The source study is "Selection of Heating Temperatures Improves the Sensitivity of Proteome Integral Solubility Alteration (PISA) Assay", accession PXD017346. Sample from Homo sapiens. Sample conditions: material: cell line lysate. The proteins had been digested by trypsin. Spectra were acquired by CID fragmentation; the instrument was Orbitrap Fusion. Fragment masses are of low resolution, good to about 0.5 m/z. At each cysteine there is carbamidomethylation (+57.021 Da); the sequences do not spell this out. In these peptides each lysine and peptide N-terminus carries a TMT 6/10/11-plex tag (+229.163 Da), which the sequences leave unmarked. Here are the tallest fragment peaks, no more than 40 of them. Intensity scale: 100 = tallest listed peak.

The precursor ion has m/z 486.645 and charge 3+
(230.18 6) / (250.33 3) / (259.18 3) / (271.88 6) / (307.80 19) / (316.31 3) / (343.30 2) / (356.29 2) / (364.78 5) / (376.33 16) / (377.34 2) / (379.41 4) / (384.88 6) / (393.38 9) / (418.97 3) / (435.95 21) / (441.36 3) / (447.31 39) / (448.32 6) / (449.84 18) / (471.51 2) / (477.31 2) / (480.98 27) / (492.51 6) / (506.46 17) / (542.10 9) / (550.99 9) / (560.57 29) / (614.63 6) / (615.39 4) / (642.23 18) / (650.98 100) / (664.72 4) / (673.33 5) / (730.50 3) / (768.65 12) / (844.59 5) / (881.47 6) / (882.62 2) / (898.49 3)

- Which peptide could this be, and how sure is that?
  LRDNGLLAK
Confidence: very strong

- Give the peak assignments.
  376.33 (y(1)), 447.31 (y(2)), 560.57 (y(3)), 673.33 (y(4)), 730.50 (y(5)), 844.59 (y(6)), 343.30 (b(1)), 250.33 (b(2)++), 307.80 (b(3)++), 364.78 (b(4)++), 393.38 (b(5)++), 898.49 (b(6)), 449.84 (b(6)++), 506.46 (b(7)++), 542.10 (b(8)++), 377.34 (y(1) isotope), 448.32 (y(2) isotope)

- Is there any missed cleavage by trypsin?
  The missed-cleavage count is 1, with no cut after R2.

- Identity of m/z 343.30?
  Ion: b(1). m/z: 343.30. Corresponds to the first residue (L), charge 1+.